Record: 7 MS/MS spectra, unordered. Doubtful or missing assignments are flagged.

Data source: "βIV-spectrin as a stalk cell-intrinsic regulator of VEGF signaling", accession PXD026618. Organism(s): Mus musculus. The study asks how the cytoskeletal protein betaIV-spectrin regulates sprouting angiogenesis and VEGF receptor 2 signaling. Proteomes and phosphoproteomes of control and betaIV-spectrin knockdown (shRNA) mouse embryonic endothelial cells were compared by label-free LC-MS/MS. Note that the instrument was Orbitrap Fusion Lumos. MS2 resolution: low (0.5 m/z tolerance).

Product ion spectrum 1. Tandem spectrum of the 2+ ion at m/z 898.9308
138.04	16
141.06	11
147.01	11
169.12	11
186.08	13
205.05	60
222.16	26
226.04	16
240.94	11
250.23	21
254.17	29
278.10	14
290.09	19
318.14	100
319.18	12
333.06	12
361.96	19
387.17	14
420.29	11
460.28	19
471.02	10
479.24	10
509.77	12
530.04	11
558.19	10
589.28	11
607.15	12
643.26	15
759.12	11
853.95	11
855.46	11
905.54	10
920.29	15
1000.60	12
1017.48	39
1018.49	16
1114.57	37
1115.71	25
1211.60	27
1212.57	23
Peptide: M[+15.9949]GLST[+79.9663]PPPPAYESIIK 0.55; M[+15.9949]GLS[+79.9663]TPPPPAYESIIK 0.45
Labelled peaks (best match):
147.01  y1
205.05  b2
290.09  a3
318.14  b3
387.17  b4-H2O
460.28  y4
509.77  y9++
558.19  a5
589.28  y5
1017.48  y9
1018.49  y9 isotope
1114.57  y10
1115.71  y10 isotope
1211.60  y11
1212.57  y11 isotope

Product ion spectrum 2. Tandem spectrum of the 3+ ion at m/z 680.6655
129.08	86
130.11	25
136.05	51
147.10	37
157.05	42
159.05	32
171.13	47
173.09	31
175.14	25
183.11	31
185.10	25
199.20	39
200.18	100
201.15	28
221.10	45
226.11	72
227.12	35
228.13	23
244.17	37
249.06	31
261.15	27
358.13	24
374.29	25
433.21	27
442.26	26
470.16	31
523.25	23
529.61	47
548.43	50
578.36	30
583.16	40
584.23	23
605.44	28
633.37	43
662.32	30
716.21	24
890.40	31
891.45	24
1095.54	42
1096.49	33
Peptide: no reliable match

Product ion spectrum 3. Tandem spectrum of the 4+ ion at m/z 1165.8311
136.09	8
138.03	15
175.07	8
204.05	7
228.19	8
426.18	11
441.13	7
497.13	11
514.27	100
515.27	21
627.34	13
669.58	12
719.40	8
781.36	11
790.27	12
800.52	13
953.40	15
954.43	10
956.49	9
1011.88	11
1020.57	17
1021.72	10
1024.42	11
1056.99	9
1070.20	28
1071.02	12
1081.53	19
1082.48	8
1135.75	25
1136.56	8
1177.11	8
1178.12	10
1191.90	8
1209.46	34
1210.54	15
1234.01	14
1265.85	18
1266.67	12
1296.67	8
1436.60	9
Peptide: no confident match

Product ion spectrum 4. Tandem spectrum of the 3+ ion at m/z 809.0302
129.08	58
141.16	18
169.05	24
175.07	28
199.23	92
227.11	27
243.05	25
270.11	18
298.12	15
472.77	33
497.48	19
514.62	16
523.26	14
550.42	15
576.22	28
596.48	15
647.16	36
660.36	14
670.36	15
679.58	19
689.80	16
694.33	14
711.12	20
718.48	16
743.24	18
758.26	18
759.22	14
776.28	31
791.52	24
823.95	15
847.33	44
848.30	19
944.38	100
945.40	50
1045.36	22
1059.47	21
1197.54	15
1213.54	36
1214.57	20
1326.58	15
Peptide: unidentified

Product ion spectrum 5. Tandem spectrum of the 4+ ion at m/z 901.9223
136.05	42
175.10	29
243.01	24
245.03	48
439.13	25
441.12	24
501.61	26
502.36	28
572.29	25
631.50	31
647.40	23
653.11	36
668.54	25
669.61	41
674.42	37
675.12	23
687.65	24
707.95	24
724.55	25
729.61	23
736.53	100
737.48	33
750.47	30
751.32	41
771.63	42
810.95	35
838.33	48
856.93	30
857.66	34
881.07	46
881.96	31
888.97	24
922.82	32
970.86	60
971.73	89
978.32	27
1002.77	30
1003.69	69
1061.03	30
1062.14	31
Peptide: no confident match

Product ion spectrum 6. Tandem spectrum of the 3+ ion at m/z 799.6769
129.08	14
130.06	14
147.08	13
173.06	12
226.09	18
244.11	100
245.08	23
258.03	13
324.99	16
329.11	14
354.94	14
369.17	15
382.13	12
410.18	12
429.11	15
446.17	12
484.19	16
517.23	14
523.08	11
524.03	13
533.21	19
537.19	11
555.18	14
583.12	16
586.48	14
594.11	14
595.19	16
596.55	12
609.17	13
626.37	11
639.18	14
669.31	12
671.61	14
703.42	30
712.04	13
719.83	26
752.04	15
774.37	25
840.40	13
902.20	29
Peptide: unknown

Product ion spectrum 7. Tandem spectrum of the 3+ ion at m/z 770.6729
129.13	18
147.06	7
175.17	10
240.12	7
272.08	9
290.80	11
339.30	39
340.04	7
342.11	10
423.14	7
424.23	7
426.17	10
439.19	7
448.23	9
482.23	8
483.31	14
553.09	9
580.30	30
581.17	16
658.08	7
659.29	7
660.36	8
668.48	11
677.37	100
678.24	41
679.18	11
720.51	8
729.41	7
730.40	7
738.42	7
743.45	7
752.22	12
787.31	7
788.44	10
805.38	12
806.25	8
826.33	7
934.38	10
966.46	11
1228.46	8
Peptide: [-17.0265]-QSKPEDSASAEDM[+15.9949]EQPPGPGPR picked at isotope +1 0.99
Theoretical neutral mass: 2307.9914 Da
Matched intensity: 70%
Residues the ladder does not order: Q1-P4, S7-A8, S9-D12, P19-G20
Labelled peaks:
175.17  y1
272.08  y2
290.80  y6++
339.30  y7++
424.23  b4
426.17  y4
483.31  y5
553.09  b5
580.30  y6
660.36  y7-NH3
668.48  b6
677.37  y7
678.24  y7 isotope
738.42  b7-NH3
787.31  y8-H2O
788.44  y8-NH3
805.38  y8
806.25  y8 isotope
826.33  b8
934.38  y9
966.46  b10-H2O
1228.46  b12